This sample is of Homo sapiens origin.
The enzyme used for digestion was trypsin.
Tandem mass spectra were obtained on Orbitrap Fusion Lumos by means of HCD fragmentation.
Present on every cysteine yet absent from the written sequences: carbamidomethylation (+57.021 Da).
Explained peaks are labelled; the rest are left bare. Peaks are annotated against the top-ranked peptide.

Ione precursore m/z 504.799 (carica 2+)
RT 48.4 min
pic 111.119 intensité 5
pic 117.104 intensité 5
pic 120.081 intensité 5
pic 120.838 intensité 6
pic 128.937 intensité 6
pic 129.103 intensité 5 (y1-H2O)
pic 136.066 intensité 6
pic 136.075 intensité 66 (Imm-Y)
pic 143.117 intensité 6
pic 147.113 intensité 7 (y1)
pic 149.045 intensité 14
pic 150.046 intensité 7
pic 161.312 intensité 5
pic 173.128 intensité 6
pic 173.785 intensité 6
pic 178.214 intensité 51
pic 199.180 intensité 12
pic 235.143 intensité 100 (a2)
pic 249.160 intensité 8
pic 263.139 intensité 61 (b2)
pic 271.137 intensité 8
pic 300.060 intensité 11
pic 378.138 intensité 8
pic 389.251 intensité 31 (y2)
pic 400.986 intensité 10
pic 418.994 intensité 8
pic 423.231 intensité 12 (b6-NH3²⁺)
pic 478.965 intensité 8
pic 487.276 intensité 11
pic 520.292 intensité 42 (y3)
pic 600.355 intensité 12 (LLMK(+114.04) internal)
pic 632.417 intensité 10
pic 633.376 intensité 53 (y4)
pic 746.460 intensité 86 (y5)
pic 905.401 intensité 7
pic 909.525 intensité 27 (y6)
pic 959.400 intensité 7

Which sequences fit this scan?
#1 VYLLMK(+114.04)K [0.98]

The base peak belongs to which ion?
The peak at m/z 235.143 comes from a2, that is, the first 2 residues (VY), charge 1+, minus CO.